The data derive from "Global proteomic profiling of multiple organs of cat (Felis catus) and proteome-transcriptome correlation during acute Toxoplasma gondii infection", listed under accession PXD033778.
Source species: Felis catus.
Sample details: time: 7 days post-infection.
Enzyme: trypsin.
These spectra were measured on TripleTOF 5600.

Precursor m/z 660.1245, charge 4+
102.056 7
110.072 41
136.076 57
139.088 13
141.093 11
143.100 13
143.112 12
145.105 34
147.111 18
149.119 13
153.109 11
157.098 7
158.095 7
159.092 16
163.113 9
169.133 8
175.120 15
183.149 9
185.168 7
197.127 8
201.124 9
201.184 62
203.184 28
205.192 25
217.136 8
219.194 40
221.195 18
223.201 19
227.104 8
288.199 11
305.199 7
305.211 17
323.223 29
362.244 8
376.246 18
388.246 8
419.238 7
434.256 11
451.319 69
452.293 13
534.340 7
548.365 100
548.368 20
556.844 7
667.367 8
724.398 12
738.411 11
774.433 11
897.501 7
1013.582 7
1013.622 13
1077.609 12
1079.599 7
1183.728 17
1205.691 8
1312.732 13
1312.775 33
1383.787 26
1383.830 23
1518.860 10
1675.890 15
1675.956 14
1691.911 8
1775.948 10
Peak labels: y1+ +K[iTRAQ8plex] at 451.319, y2+ +P at 548.368, b3+ +[iTRAQ8plex]-FK[iTRAQ8plex]E at 1013.622, b4++ +V at 556.844, b5+ +A at 1183.728, b6+ +E at 1312.775, b7+ +A at 1383.830, b9+ +YE at 1675.890, imm. E at 102.056, imm. Y at 136.076, tag ion at 305.211
Peptide call: [iTRAQ8plex]-FK[iTRAQ8plex]EVAEAYEVLSDPK[iTRAQ8plex] (confidence 99%)
Chemical formula: C100[13C]21H193N26[15N]3O35; Theoretical neutral mass: 2636.4829 Da; Mass error: -5.3 ppm; Share of listed intensity explained: 25%; Bond coverage: 8 of 14; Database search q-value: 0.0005; From protein: J domain-containing protein (DNAJB4, A0ABI7XK80); Position in protein: 45-59; Organism: Felis catus